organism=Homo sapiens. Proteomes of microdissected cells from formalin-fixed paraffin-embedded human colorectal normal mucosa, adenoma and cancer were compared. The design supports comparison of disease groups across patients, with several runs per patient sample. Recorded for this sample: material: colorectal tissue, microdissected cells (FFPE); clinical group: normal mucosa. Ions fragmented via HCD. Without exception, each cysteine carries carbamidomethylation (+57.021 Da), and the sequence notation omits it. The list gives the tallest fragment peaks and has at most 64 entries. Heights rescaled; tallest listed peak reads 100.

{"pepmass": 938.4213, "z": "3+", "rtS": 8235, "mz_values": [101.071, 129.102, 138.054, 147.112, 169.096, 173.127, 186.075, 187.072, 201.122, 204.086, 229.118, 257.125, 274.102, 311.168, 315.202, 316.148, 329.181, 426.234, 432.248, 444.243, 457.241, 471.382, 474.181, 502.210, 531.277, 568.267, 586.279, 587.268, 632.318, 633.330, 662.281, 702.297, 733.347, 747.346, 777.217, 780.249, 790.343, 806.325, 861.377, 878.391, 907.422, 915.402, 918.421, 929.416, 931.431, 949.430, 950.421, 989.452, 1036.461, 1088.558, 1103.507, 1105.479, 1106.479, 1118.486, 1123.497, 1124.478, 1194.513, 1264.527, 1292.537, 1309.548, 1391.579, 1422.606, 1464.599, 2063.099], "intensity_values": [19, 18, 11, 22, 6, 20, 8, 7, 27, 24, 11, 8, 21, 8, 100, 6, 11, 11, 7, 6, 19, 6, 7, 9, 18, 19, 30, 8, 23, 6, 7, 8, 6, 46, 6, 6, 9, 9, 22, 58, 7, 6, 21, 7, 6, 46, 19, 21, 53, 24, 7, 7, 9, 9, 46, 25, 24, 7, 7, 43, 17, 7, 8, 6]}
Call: SLQGAEFGQAESADIDASSAMDTSEPAK, probability 0.99
Mods: none; Explained intensity: 74%; Bonds covered: 19 of 27; Protein: 26S proteasome non-ATPase regulatory subunit 4 (PSMD4, P55036); Position in protein: 294-321; Protein's organism: Homo sapiens
Peak annotations:
* 101.071 = Q immonium
* 129.102 = y_1-H2O+
* 147.112 = y_1+
* 169.096 = PA internal
* 173.127 = a_2+
* 187.072 = AD internal
* 201.122 = b_2+
* 229.118 = DI internal
* 257.125 = QGA internal
* 274.102 = SAD internal
* 311.168 = b_3-H2O+
* 315.202 = y_3+
* 329.181 = b_3+
* 426.234 = y_4-H2O+
* 444.243 = y_4+
* 457.241 = b_5+
* 531.277 = y_5+
* 568.267 = b_6-H2O+
* 586.279 = b_6+
* 632.318 = y_6+
* 733.347 = b_7+
* 747.346 = y_7+
* 861.377 = y_8-NH3+
* 878.391 = y_8+
* 918.421 = b_9+
* 931.431 = y_9-H2O+
* 949.430 = y_9+
* 989.452 = b_10+
* 1036.461 = y_10+
* 1105.479 = y_11-H2O+
* 1106.479 = y_11-NH3+
* 1123.497 = y_11+
* 1194.513 = y_12+
* 1292.537 = y_13-NH3+
* 1309.548 = y_13+